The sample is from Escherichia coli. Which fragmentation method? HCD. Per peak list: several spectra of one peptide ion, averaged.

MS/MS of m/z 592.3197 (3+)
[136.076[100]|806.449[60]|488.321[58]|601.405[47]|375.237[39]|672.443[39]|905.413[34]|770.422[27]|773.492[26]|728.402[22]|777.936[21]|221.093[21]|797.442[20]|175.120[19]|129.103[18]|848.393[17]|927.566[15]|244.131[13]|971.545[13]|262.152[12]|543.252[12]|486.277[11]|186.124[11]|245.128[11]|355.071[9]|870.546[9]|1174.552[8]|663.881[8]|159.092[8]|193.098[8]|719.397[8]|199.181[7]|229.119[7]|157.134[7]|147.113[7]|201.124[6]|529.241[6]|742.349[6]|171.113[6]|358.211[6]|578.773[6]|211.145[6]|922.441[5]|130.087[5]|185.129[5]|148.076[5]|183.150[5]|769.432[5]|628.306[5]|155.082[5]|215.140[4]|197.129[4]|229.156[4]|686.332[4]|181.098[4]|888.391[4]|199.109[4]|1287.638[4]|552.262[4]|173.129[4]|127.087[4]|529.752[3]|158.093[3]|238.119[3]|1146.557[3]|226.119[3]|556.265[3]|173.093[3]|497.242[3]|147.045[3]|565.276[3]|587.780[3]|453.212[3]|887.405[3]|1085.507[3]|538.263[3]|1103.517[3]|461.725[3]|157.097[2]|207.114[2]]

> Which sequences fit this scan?
YGVERQDGPTALILSR (99%)

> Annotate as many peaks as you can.
175.120 y1, 262.152 y2, 375.237 y3, 488.321 y4, 601.405 y5, 672.443 y6, 773.492 y7, 870.546 y8, 927.566 y9, 663.881 y12^2, 728.402 y13^2, 777.936 y14^2, 806.449 y15^2, 221.093 b2, 848.393 b7, 905.413 b8, 453.212 b8^2, 1103.517 b10, 552.262 b10^2, 1174.552 b11, 587.780 b11^2, 1287.638 b12, 158.093 y1-17, 245.128 y2-17, 358.211 y3-17, 719.397 y13-18^2, 797.442 y15-18^2, 887.405 b8-18, 888.391 b8-17, 1085.507 b10-18, 543.252 b10-18^2, 578.773 b11-18^2, 193.098 a2, 1146.557 a11, 127.087 int(GP-28), 129.103 int(GV-28), 155.082 int(GP), 157.097 int(GV), 157.134 int(AL-28), 171.113 int(PT-28), 173.093 int(TA), 173.129 int(LS-28), 181.098 int(PT-18), 185.129 int(AL), 199.109 int(PT), 201.124 int(LS), 229.119 int(VE), 529.241 int(ERQD), 136.076 imm. Y

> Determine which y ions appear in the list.
y1, y2, y3, y4, y5, y6, y7, y8, y9, y12, y13, y14 and y15.

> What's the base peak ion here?
mz=136.076; ion=imm. Y; description=the immonium ion of tyrosine

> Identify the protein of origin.
Transketolase 1 (tktA, P27302), residues 505 to 520.

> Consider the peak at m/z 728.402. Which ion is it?
m/z 728.402 is assigned as y13^2, that is, the last 13 residues (ERQDGPTALILSR), charge 2+.